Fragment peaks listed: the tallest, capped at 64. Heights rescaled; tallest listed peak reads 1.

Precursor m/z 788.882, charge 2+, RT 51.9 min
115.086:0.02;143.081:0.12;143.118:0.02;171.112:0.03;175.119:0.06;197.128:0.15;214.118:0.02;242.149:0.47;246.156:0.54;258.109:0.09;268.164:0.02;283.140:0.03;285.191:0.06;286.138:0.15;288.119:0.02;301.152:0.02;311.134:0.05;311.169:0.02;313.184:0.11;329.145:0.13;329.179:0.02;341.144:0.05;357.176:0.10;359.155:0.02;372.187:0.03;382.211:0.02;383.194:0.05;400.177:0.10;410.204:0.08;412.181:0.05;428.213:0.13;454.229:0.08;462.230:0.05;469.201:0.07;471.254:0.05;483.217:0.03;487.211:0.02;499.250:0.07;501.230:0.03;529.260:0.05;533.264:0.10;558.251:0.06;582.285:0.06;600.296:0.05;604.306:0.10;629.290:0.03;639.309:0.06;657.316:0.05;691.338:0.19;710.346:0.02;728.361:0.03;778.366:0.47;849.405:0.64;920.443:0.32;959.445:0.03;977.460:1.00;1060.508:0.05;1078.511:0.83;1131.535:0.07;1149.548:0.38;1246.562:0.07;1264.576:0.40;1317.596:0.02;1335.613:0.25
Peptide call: AAVADATGAASSAATDAR
How sure: confident
Theoretical neutral mass: 1575.7489 Da | Share of listed intensity explained: 87% | Bond coverage: 15 of 17 | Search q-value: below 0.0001 | Protein match: Uncharacterized protein (CHLRE_06g263250v5, A0A2K3DMT2) | Protein's organism: Chlamydomonas reinhardtii | Observed mass: 1575.749 Da
Annotation: {"175.119": "y1", "246.156": "y2", "462.230": "y4", "533.264": "y5", "604.306": "y6", "691.338": "y7", "778.366": "y8", "849.405": "y9", "920.443": "y10", "977.460": "y11", "1078.511": "y12", "1149.548": "y13", "1264.576": "y14", "1335.613": "y15", "143.081": "b2", "242.149": "b3", "313.184": "b4", "428.213": "b5", "499.250": "b6", "600.296": "b7", "657.316": "b8", "728.361": "b9", "959.445": "y11-H2O", "1060.508": "y12-H2O", "1131.535": "y13-H2O", "1246.562": "y14-H2O", "1317.596": "y15-H2O", "410.204": "b5-H2O", "582.285": "b7-H2O", "639.309": "b8-H2O", "710.346": "b9-H2O", "115.086": "a2", "285.191": "a4", "471.254": "a6", "143.118": "internal-AV-CO", "171.112": "internal-AV", "258.109": "internal-ADA", "286.138": "internal-VAD", "288.119": "internal-DAT", "301.152": "internal-ATGA", "357.176": "internal-AVAD", "359.155": "internal-ADAT"}

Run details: Origin (species): Chlamydomonas reinhardtii. Sample details: material: soluble secretome of mating gametes; extract: SDS-PAGE gel slice, tryptic digest. Cleaved with trypsin. MS instrument: Orbitrap Fusion.